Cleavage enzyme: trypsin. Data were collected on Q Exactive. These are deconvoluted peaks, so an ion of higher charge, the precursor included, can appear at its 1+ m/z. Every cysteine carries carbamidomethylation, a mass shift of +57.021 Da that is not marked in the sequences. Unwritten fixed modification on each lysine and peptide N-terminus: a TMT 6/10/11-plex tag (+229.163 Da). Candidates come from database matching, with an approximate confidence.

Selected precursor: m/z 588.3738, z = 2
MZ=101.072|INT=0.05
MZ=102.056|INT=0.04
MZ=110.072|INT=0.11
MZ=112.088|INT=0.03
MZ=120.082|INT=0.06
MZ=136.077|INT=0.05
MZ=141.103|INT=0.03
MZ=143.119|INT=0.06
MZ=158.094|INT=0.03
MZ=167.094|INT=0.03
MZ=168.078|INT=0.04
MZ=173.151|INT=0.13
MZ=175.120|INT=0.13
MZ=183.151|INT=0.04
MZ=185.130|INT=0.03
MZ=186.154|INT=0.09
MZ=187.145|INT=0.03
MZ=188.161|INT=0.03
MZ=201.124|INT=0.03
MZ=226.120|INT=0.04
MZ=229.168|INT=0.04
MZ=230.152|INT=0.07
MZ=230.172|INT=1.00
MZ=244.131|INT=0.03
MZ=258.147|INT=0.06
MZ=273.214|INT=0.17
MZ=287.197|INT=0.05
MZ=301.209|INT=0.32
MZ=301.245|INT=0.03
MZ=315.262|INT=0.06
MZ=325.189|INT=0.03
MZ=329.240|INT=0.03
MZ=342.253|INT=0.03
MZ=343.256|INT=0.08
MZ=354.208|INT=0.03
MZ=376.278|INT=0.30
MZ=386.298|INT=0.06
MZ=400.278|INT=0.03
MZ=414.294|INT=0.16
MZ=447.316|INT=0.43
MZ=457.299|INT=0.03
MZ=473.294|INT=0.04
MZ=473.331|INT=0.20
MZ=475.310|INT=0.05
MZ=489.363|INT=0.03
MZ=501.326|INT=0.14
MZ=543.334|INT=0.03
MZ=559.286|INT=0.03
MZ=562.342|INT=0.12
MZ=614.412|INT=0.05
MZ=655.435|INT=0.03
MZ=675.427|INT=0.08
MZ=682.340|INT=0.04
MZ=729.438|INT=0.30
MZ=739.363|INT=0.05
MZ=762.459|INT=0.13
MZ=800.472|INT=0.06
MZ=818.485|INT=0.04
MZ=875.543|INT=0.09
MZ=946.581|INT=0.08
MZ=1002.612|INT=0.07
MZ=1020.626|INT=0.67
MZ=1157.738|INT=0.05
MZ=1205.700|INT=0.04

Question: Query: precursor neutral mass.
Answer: 1174.733 Da, which is the difference m/z − 1.00728 multiplied by 2.

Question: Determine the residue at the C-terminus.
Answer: K, that is, lysine.

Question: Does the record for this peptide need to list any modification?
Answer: Negative.

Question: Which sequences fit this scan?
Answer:
* ALSLDAK (fairly high, 95%)

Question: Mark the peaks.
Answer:
230.172: cleaved tag
273.214: a1+
301.209: b1+
376.278: y1+
386.298: a2+
414.294: b2+
447.316: y2+
473.331: a3+
501.326: b3+
562.342: y3+
614.412: b4+
675.427: y4+
729.438: b5+
762.459: y5+
800.472: b6+
875.543: y6+

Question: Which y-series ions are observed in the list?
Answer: y1, y2, y3, y4, y5 and y6.

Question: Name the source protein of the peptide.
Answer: Transcriptional regulator MraZ (mraZ, A0AAE6DH78), residues 7 to 13 (other genes whose proteins hold it: 2).